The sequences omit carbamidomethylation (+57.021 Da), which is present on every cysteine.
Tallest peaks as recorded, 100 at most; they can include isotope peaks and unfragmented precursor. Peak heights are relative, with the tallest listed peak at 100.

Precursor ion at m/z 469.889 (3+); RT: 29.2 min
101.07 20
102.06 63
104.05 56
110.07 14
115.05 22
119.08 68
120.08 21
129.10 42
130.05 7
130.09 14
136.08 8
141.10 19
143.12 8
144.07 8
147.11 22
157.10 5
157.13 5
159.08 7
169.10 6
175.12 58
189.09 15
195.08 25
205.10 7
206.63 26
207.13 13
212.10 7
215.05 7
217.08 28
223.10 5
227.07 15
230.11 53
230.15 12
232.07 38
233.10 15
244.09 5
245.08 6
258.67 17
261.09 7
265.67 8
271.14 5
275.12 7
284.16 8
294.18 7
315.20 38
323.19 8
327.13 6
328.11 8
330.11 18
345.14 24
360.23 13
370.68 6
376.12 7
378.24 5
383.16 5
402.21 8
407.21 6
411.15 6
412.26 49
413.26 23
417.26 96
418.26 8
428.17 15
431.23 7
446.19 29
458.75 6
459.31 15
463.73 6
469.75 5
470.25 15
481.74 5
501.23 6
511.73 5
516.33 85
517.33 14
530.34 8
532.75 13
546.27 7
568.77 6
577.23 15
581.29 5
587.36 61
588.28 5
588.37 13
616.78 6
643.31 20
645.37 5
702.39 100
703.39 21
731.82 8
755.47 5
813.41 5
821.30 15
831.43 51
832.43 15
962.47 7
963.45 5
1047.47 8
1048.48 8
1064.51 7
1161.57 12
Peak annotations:
m/z 175.12: y_1 +R
m/z 417.26: y_2 +K[+114.0429]
m/z 516.33: y_3 +V
m/z 258.67: y_3^2
m/z 587.36: y_4 +A
m/z 294.18: y_4^2
m/z 702.39: y_5 +D
m/z 831.43: y_6 +E
m/z 962.47: y_7 +M
m/z 481.74: y_7^2
m/z 230.11: b_2 +TQ
m/z 345.14: b_3 +D
m/z 446.19: b_4 +T
m/z 577.23: b_5 +M
m/z 821.30: b_7 +ED
m/z 813.41: y_6-H2O
m/z 407.21: y_6-H2O^2
m/z 212.10: b_2-H2O
m/z 327.13: b_3-H2O
m/z 328.11: b_3-NH3
m/z 428.17: b_4-H2O
m/z 189.09: DT-CO internal
m/z 205.10: TM-CO internal
m/z 217.08: DT internal
m/z 227.07: ED-H2O internal
m/z 233.10: TM internal
m/z 244.09: QD internal
m/z 245.08: ED internal
m/z 261.09: ME internal
m/z 376.12: MED internal
m/z 101.07: immonium Q
m/z 102.06: immonium E
m/z 104.05: immonium M
m/z 418.26: y_2 isotope
m/z 517.33: y_3 isotope
m/z 588.37: y_4 isotope
m/z 703.39: y_5 isotope
m/z 832.43: y_6 isotope
Assignment: TQDTMEDAVK[+114.0429]R
Confidence: near certain
Monoisotopic mass: 1406.6460 Da; Matched intensity: 55%; From protein: von Willebrand factor A domain-containing protein 5A (Vwa5a, Q99KC8); Residues: 346-356; Protein's organism: Mus musculus; Precursor neutral mass: 1406.645 Da; Peptide ends: one end was not made by the enzyme

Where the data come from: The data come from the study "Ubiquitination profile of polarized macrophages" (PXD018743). Sample from Mus musculus. Experimental condition: material: macrophages; treatment: lipopolysaccharide; extract: K-ε-GG ubiquitin remnant peptide enrichment. Enzyme: trypsin. Tandem mass spectra were obtained on Q Exactive by means of HCD fragmentation.